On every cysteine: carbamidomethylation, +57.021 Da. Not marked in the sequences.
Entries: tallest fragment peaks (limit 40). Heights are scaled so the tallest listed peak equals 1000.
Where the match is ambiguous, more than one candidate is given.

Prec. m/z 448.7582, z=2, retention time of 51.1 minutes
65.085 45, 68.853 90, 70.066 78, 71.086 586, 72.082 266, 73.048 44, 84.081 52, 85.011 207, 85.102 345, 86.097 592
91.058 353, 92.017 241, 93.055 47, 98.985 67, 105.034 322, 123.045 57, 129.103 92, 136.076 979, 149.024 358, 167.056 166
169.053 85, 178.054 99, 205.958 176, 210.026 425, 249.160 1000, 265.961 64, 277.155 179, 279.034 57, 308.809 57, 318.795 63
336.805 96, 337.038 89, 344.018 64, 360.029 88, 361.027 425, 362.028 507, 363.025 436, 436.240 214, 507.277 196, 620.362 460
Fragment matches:
84.081	imm. K-NH3
86.097	imm. L/I
129.103	y1-H2O
136.076	imm. Y
249.160	a2
277.155	b2
436.240	y4
507.277	y5
620.362	y6
Best match: YIIATSTK
Chance of being right: 0.90
Bonds covered: 3 of 7
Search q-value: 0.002
Measured neutral mass: 895.502 Da

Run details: The study's record names Leishmania tarentolae and Trypanosoma cruzi strain CL Brener. Enzyme used for proteolysis: trypsin. Instrument for these spectra: Q Exactive.